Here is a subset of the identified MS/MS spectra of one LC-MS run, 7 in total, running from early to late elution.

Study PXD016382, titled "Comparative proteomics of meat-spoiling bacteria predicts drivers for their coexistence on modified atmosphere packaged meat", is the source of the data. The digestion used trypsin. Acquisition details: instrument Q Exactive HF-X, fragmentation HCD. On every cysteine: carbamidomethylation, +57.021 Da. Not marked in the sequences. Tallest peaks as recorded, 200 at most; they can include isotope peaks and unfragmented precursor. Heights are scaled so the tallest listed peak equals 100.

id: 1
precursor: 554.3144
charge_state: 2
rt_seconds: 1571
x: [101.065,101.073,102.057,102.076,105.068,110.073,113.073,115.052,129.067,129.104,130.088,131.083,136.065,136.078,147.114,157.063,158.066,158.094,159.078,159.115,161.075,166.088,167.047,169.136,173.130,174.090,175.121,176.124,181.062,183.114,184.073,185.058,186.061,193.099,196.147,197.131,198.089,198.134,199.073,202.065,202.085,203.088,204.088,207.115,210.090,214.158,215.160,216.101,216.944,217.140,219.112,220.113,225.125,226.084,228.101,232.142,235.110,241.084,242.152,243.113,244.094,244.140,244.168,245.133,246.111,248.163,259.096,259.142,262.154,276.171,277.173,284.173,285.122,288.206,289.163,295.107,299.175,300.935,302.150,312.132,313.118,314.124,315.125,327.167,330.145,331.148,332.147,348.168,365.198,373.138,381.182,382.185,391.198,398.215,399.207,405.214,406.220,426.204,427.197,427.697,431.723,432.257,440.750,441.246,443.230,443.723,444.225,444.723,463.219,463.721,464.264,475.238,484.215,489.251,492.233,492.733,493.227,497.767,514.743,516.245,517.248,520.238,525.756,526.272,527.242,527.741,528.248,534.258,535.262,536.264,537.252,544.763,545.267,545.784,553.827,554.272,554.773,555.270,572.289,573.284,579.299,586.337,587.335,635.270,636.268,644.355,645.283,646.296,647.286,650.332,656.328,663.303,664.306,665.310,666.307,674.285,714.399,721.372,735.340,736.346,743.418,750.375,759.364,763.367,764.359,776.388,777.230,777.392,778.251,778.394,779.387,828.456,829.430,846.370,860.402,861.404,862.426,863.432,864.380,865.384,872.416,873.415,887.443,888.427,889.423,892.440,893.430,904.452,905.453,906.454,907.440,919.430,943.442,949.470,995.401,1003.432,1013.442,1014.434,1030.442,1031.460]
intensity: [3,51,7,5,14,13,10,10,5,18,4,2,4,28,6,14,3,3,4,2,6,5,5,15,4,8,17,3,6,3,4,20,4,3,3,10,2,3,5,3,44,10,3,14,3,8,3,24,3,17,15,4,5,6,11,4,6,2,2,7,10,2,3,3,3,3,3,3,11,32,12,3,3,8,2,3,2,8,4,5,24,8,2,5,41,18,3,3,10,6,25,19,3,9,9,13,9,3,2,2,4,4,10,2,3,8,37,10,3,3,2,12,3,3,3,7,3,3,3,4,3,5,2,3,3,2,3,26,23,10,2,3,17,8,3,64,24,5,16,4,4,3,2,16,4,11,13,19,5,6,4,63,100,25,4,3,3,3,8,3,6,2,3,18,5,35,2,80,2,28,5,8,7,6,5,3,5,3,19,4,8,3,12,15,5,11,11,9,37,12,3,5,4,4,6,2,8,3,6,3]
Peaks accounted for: 147.11 = y1, 284.17 = y2, 398.22 = y3, 644.36 = y5, 743.42 = y6, 440.75 = y7²⁺, 497.77 = y8²⁺, 365.20 = b3, 464.26 = b4, 129.10 = y1-H2O, 130.09 = y1-NH3, 381.18 = y3-NH3, 489.25 = y8-NH3²⁺, 348.17 = b3-NH3, 545.78 = p-NH3²⁺, 110.07 = H immonium
Sequence: INHVVFNHK (confidence 90%)
Chemical formula: C51H78N16O12
Calculated mass: 1106.5985 Da
Probably co-isolated: SQNGAAM[Oxidation]SIGR [z=2] - 175.12 = y1, 216.10 = b2, 232.14 = y2, 330.15 = b3, 432.26 = y4, 579.30 = y5, 650.33 = y6, 721.37 = y7, 778.39 = y8, 892.44 = y9

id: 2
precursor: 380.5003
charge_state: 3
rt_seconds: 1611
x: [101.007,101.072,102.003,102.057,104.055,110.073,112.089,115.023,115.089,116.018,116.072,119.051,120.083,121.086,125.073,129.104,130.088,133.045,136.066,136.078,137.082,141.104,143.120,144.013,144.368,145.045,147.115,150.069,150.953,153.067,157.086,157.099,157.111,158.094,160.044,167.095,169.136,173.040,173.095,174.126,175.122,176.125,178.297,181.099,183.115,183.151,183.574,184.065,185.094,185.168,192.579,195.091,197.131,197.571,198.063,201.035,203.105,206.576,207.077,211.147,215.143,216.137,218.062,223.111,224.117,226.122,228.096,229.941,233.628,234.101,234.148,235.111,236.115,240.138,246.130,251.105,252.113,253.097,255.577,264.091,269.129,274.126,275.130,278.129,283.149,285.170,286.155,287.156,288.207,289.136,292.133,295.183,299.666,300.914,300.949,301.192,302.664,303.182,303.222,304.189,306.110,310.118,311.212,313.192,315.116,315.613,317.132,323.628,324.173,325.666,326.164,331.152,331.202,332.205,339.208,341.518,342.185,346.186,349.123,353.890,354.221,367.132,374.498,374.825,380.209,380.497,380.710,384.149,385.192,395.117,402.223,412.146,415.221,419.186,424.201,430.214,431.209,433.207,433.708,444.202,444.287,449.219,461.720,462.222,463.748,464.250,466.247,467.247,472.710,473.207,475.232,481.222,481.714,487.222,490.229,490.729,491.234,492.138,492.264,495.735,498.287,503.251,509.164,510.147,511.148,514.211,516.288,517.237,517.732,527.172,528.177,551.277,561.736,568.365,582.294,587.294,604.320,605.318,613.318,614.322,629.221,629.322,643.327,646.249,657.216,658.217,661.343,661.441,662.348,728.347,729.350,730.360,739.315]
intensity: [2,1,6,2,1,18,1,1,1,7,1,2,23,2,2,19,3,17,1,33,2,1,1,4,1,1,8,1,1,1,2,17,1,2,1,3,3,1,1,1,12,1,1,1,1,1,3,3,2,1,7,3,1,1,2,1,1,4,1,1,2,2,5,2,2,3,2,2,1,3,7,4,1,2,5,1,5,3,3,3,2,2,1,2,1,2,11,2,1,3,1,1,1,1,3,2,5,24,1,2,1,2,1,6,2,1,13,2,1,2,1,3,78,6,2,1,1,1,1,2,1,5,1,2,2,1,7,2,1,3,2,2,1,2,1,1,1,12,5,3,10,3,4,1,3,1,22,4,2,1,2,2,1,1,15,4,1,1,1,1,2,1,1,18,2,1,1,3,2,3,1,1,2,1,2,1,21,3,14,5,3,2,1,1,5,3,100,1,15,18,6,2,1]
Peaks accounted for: 175.12 = y1, 303.18 = y2, 466.25 = y3, 233.63 = y3²⁺, 613.32 = y4, 728.35 = y5, 433.21 = y6²⁺, 461.72 = y7²⁺, 490.23 = y8²⁺, 218.06 = b2, 412.15 = b4, 206.58 = b4²⁺, 527.17 = b5, 264.09 = b5²⁺, 157.11 = y1-H2O, 158.09 = y1-NH3, 285.17 = y2-H2O, 286.16 = y2-NH3, 449.22 = y3-NH3, 424.20 = y6-H2O²⁺, 481.22 = y8-H2O²⁺, 481.71 = y8-NH3²⁺, 197.57 = b4-H2O²⁺, 509.16 = b5-H2O, 133.05 = a1, 384.15 = a4, 374.50 = p-H2O³⁺, 374.83 = p-NH3³⁺, 380.50 = p³⁺, 252.11 = GGH internal, 310.12 = GHD internal, 101.07 = Q immonium, 110.07 = H immonium, 112.09 = R-NH3 immonium, 120.08 = F immonium, 136.08 = Y immonium, 121.09 = F immonium iso1, 137.08 = Y immonium iso1, 176.13 = y1 iso1, 207.08 = b4²⁺ iso1, 287.16 = y2-NH3 iso1, 304.19 = y2 iso1, 433.71 = y6²⁺ iso1, 462.22 = y7²⁺ iso1, 467.25 = y3 iso1, 490.73 = y8²⁺ iso1, 491.23 = y8²⁺ iso2, 528.18 = b5 iso1, 614.32 = y4 iso1, 729.35 = y5 iso1, 730.36 = y5 iso2
Sequence: CGGHDFYQR (confidence 99%)
Chemical formula: C48H66N16O15S
Calculated mass: 1138.4614 Da

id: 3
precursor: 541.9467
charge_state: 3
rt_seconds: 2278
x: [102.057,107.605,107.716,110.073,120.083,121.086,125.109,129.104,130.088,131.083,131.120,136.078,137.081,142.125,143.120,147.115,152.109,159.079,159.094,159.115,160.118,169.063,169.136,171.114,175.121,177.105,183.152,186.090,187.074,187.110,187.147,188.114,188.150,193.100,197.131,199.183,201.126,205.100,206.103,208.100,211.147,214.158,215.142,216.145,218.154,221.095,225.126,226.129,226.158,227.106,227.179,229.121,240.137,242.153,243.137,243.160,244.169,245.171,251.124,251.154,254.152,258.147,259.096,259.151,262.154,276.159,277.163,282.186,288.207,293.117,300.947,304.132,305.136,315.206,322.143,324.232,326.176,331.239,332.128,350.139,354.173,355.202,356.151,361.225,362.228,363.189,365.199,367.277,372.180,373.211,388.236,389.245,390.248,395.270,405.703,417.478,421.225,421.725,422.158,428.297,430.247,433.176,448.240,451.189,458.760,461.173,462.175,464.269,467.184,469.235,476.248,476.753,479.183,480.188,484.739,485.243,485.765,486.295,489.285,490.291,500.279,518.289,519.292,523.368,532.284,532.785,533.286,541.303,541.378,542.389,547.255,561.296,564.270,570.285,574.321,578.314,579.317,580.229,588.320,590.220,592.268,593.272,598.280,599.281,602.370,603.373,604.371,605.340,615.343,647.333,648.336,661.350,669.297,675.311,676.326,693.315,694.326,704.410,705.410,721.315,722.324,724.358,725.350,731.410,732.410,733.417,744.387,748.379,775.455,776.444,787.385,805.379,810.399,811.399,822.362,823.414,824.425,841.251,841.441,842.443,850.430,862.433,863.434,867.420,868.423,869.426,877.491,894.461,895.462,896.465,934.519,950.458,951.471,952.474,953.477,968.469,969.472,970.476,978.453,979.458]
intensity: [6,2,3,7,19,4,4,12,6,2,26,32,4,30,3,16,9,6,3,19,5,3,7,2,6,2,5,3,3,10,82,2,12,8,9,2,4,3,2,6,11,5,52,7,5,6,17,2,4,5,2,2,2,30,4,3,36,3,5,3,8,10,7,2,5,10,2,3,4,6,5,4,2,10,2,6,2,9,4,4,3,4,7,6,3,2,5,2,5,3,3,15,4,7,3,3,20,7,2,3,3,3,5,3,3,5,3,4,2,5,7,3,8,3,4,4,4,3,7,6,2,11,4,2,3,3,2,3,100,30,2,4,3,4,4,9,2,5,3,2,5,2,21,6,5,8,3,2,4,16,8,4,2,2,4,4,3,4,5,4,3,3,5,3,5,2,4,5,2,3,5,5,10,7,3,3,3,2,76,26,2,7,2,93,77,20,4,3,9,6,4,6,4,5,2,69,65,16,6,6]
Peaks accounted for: 175.12 = y1, 388.24 = y3, 574.32 = y4, 661.35 = y5, 748.38 = y6, 862.43 = y7, 251.15 = b2, 365.20 = b3, 464.27 = b4, 578.31 = b5, 725.35 = b13²⁺, 744.39 = b7-H2O, 110.07 = H immonium, 159.09 = W immonium, 579.32 = b5 iso1, 863.43 = y7 iso1
Sequence: HLNVNPSNSSWVNR (confidence 90%)
Chemical formula: C69H106N24O22
Calculated mass: 1622.7914 Da

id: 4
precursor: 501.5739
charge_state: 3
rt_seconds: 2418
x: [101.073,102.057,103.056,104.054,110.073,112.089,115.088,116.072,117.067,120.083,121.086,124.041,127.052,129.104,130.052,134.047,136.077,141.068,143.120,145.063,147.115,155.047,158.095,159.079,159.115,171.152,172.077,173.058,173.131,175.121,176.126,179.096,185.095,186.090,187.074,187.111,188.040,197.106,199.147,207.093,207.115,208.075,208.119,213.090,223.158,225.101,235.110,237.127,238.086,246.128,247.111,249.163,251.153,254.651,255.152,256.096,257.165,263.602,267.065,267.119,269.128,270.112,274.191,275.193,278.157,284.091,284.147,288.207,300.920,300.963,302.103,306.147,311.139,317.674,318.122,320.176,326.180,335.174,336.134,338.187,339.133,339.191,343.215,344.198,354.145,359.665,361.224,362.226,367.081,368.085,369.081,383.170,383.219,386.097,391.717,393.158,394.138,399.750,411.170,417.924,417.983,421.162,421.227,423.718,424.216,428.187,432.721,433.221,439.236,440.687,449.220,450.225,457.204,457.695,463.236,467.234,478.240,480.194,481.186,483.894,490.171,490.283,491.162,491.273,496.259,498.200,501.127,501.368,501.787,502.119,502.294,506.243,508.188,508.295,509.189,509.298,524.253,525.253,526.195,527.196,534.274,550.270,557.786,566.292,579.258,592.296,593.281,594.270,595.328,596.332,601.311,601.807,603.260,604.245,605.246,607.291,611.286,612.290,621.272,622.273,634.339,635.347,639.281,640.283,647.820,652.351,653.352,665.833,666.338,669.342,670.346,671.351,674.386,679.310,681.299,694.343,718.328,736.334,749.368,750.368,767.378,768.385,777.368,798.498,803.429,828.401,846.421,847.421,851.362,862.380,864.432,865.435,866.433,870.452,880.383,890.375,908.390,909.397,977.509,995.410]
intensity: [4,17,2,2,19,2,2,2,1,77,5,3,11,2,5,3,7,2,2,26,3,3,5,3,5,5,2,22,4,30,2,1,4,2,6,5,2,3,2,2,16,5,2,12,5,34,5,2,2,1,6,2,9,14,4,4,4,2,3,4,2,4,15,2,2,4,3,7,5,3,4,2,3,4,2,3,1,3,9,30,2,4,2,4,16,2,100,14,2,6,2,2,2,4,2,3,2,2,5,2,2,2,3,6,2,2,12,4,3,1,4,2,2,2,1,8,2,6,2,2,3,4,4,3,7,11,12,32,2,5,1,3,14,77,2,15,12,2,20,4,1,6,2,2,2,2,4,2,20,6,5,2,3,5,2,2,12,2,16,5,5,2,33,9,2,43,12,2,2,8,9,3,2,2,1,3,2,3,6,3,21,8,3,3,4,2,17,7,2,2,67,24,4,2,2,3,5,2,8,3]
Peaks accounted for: 175.12 = y1, 524.25 = y4, 639.28 = y5, 767.38 = y6, 550.27 = b4, 736.33 = b6, 864.43 = b7, 432.72 = b7²⁺, 158.10 = y1-NH3, 506.24 = y4-H2O, 621.27 = y5-H2O, 311.14 = y5-H2O²⁺, 749.37 = y6-H2O, 718.33 = b6-H2O, 359.67 = b6-H2O²⁺, 846.42 = b7-H2O, 423.72 = b7-H2O²⁺, 439.24 = FYK internal, 101.07 = Q immonium, 102.06 = E immonium, 112.09 = R-NH3 immonium, 120.08 = F immonium, 136.08 = Y immonium, 121.09 = F immonium iso1, 176.13 = y1 iso1, 424.22 = b7-H2O²⁺ iso1, 433.22 = b7²⁺ iso1, 525.25 = y4 iso1, 622.27 = y5-H2O iso1, 640.28 = y5 iso1, 750.37 = y6-H2O iso1, 768.39 = y6 iso1, 847.42 = b7-H2O iso1, 865.44 = b7 iso1, 866.43 = b7 iso2
Sequence: [Gln->pyro-Glu]-QFYKADKDYGER (confidence 85%)
Chemical formula: C68H95N17O22
Calculated mass: 1501.6838 Da

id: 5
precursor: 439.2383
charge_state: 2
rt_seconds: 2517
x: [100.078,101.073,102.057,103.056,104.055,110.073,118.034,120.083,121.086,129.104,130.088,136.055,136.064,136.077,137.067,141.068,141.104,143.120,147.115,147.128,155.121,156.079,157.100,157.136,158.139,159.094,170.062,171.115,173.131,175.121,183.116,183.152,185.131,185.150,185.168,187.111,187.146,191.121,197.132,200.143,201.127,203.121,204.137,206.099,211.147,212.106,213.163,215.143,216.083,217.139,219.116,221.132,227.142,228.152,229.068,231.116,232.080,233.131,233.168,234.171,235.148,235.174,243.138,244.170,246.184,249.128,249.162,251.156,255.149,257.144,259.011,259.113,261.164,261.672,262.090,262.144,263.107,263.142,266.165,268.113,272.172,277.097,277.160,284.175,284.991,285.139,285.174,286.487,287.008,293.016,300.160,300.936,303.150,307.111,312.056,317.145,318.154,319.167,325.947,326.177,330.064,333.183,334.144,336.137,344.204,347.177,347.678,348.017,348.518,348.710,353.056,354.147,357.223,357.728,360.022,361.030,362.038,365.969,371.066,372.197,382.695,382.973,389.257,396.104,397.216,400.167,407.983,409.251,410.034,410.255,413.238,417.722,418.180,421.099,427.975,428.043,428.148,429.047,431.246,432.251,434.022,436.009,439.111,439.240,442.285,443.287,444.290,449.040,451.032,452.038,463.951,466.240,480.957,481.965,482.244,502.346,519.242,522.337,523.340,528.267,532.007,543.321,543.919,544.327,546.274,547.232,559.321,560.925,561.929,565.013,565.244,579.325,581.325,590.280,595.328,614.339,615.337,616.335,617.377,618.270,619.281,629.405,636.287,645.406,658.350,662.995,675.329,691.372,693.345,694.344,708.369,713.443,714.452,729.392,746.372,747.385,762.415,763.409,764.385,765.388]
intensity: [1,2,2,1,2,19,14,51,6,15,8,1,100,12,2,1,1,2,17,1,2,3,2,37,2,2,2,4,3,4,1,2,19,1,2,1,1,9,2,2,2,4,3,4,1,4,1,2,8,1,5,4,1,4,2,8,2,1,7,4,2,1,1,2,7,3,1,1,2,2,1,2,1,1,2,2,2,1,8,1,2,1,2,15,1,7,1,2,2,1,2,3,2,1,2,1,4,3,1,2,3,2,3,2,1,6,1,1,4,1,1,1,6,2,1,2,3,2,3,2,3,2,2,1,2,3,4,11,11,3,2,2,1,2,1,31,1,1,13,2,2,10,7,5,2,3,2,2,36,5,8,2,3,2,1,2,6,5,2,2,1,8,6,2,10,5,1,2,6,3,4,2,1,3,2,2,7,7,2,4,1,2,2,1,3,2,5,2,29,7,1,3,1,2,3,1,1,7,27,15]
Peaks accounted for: 147.12 = y1, 284.18 = y2, 431.25 = y3, 546.27 = y4, 693.35 = y5, 347.18 = y5²⁺, 764.39 = y6, 382.70 = y6²⁺, 185.13 = b2, 129.10 = y1-H2O, 130.09 = y1-NH3, 266.17 = y2-H2O, 413.24 = y3-H2O, 528.27 = y4-H2O, 675.33 = y5-H2O, 746.37 = y6-H2O, 157.14 = a2, 439.24 = p²⁺, 334.14 = AFD internal, 400.17 = DFH internal, 110.07 = H immonium, 120.08 = F immonium, 121.09 = F immonium iso1, 158.14 = a2 iso1, 347.68 = y5²⁺ iso1, 432.25 = y3 iso1, 694.34 = y5 iso1, 765.39 = y6 iso1
Sequence: LAFDFHK (confidence 99%)
Chemical formula: C43H60N10O10
Calculated mass: 876.4494 Da

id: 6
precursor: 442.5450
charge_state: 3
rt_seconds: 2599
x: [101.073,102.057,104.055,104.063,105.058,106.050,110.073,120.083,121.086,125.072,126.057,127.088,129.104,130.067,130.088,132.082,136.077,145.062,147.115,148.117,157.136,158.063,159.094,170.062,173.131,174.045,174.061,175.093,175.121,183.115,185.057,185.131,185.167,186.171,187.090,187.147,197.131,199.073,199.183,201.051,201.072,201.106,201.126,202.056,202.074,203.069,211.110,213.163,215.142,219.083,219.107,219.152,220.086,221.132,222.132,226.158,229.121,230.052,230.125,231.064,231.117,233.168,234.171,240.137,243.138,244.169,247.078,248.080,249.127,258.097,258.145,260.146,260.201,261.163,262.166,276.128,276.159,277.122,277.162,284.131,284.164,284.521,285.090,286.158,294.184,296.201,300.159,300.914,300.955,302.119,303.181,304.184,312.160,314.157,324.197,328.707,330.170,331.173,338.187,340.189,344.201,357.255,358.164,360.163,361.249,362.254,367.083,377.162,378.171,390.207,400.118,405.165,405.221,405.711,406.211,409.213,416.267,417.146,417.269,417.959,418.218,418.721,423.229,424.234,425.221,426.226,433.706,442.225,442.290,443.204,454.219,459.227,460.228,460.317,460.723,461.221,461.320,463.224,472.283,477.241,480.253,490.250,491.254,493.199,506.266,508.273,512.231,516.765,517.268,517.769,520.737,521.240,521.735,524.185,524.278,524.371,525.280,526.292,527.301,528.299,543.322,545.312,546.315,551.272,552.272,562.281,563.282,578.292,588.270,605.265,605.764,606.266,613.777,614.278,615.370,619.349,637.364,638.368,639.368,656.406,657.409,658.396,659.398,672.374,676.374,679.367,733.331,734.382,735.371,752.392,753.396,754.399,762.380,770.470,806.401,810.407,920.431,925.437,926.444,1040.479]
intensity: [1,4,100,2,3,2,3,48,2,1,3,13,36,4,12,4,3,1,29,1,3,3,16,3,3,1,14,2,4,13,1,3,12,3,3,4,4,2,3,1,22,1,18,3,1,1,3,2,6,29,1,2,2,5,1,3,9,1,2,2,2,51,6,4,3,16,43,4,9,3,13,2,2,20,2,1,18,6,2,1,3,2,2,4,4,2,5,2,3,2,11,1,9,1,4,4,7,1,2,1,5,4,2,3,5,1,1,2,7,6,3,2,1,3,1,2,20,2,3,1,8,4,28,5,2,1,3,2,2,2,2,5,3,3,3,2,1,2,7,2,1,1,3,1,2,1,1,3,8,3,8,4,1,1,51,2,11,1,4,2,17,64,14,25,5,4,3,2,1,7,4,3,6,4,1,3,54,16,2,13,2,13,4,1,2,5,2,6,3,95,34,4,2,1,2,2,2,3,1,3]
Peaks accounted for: 147.12 = y1, 294.18 = y2, 454.22 = y3, 551.27 = y4, 679.37 = y5, 340.19 = y5²⁺, 810.41 = y6, 405.71 = y6²⁺, 925.44 = y7, 463.22 = y7²⁺, 520.74 = y8²⁺, 613.78 = y9²⁺, 286.16 = b2, 129.10 = y1-H2O, 130.09 = y1-NH3, 605.27 = y9-NH3²⁺, 405.17 = PCF internal, 417.15 = WDD internal, 104.06 = M immonium, 120.08 = F immonium, 159.09 = W immonium, 105.06 = M immonium iso1, 121.09 = F immonium iso1, 148.12 = y1 iso1, 406.21 = y6²⁺ iso1, 521.24 = y8²⁺ iso1, 552.27 = y4 iso1, 605.76 = y9-NH3²⁺ iso1, 606.27 = y9-NH3²⁺ iso2, 614.28 = y9²⁺ iso1, 926.44 = y7 iso1
Sequence: VWDDMKPCFK (confidence 99%)
Chemical formula: C60H88N14O16S2
Calculated mass: 1324.5944 Da
Probably co-isolated: MDITFEK [z=2] - 247.08 = b2, 276.16 = y2, 360.16 = b3, 423.23 = y3, 524.28 = y4, 637.36 = y5, 752.39 = y6

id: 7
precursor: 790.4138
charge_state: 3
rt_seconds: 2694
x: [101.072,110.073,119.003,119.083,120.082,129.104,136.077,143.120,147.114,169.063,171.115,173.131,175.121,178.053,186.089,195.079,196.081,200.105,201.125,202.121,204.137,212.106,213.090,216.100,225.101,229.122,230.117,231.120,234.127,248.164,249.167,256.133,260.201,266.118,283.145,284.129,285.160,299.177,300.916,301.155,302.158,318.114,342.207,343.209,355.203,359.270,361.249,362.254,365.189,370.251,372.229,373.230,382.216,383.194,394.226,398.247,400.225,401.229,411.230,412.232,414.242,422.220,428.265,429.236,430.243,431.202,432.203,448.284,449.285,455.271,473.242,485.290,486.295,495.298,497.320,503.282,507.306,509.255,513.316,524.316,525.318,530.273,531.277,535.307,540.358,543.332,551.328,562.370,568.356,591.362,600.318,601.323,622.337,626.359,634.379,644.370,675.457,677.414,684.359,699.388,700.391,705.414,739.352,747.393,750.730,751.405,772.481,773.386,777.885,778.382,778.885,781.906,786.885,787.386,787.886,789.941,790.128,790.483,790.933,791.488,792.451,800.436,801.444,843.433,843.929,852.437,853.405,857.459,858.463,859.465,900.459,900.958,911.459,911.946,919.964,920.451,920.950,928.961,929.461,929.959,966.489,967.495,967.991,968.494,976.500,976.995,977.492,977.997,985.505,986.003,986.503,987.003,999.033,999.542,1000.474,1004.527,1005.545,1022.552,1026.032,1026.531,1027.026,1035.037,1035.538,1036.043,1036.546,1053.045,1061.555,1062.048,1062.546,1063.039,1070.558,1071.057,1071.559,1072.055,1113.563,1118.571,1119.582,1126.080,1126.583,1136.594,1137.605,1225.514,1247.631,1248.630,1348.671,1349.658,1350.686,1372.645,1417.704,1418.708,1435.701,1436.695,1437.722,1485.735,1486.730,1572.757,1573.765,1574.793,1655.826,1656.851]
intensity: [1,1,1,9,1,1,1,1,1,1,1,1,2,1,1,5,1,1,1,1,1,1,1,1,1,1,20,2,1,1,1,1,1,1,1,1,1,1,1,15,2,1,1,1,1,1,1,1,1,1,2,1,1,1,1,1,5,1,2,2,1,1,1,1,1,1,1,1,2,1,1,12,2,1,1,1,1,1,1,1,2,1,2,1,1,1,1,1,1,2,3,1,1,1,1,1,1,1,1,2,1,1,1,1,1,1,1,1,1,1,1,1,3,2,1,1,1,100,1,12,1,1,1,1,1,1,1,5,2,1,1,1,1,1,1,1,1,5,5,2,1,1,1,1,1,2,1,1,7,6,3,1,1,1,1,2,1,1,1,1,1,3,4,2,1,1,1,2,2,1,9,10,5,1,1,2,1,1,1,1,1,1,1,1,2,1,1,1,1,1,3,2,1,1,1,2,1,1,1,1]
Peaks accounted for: 175.12 = y1, 428.27 = y4, 485.29 = y5, 600.32 = y6, 699.39 = y7, 800.44 = y8, 857.46 = y9, 429.24 = y9²⁺, 1004.53 = y10, 1118.57 = y11, 1348.67 = y13, 1435.70 = y14, 1572.76 = y15, 786.89 = y15²⁺, 843.43 = y16²⁺, 928.96 = y18²⁺, 985.51 = y19²⁺, 1035.04 = y20²⁺, 1070.56 = y21²⁺, 230.12 = b2, 301.16 = b3, 400.23 = b4, 777.89 = y15-H2O²⁺, 919.96 = y18-H2O²⁺, 920.45 = y18-NH3²⁺, 976.50 = y19-H2O²⁺, 977.00 = y19-NH3²⁺, 1026.03 = y20-H2O²⁺, 1026.53 = y20-NH3²⁺, 1061.56 = y21-H2O²⁺, 1062.05 = y21-NH3²⁺, 1126.08 = y22-NH3²⁺, 212.11 = b2-H2O, 213.09 = b2-NH3, 283.15 = b3-H2O, 284.13 = b3-NH3, 382.22 = b4-H2O, 383.19 = b4-NH3, 495.30 = b5-H2O, 202.12 = a2, 372.23 = a4, 143.12 = AV-CO internal, 171.12 = AV internal, 173.13 = TV-CO internal, 200.11 = QA internal, 201.13 = TV internal, 225.10 = HS internal, 285.16 = IGN internal, 299.18 = QAV internal, 398.25 = IGNI internal, 422.22 = GNIH internal, 101.07 = Q immonium, 110.07 = H immonium, 120.08 = F immonium, 231.12 = b2 iso1, 302.16 = b3 iso1, 373.23 = a4 iso1, 401.23 = b4 iso1, 486.30 = y5 iso1, 601.32 = y6 iso1, 700.39 = y7 iso1, 778.38 = y15-H2O²⁺ iso1, 778.89 = y15-H2O²⁺ iso2, 787.39 = y15²⁺ iso1, 787.89 = y15²⁺ iso2, 801.44 = y8 iso1, 843.93 = y16²⁺ iso1, 858.46 = y9 iso1, 859.47 = y9 iso2, 920.95 = y18-NH3²⁺ iso1, 929.46 = y18²⁺ iso1, 929.96 = y18²⁺ iso2, 977.49 = y19-NH3²⁺ iso1, 978.00 = y19-NH3²⁺ iso2, 986.00 = y19²⁺ iso1, 986.50 = y19²⁺ iso2, 987.00 = y19²⁺ iso3, 1027.03 = y20-NH3²⁺ iso1, 1035.54 = y20²⁺ iso1, 1036.04 = y20²⁺ iso2, 1036.55 = y20²⁺ iso3, 1062.55 = y21-NH3²⁺ iso1, 1063.04 = y21-NH3²⁺ iso2, 1071.06 = y21²⁺ iso1, 1071.56 = y21²⁺ iso2, 1072.06 = y21²⁺ iso3, 1119.58 = y11 iso1, 1126.58 = y22-NH3²⁺ iso1, 1436.70 = y14 iso1, 1573.77 = y15 iso1
Sequence: TQAVIGNIHSTENFGTVDGPGVR (confidence 99%)
Chemical formula: C101H161N31O35
Calculated mass: 2368.1771 Da